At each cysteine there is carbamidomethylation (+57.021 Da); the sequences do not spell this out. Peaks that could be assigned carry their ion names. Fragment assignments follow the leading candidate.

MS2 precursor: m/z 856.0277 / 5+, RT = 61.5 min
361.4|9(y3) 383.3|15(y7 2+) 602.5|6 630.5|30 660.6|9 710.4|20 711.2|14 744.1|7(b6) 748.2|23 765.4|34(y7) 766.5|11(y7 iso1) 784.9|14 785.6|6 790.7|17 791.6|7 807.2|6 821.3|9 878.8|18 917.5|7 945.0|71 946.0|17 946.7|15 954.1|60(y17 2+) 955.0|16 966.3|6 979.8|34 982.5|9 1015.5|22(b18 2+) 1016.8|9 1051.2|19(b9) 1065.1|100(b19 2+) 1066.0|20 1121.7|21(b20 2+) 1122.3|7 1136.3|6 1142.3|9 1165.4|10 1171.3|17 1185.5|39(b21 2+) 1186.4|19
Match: S[Phospho]QS[Phospho]PSPPPLPEDLEKAPVVLQPEQIVSEEETPPPLLTK
Match confidence: 45%
Other contenders: SQS[Phospho]PS[Phospho]PPPLPEDLEKAPVVLQPEQIVSEEETPPPLLTK (40%); S[Phospho]QSPS[Phospho]PPPLPEDLEKAPVVLQPEQIVSEEETPPPLLTK (5%)
From protein: Apoptotic chromatin condensation inducer in the nucleus (Acin1, Q9JIX8)
Position in protein: 387-424
Organism: Mus musculus

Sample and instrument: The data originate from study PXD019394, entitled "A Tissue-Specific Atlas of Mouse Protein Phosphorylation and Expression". This one is from Mus musculus. The sample: run type: fraction series; material: testis; extract: phosphopeptides, SCX-IMAC enrichment; fraction: 2. Protein digestion was performed with trypsin. These are CID spectra acquired on LTQ Orbitrap. Expect fragment mass errors of up to 0.5 m/z.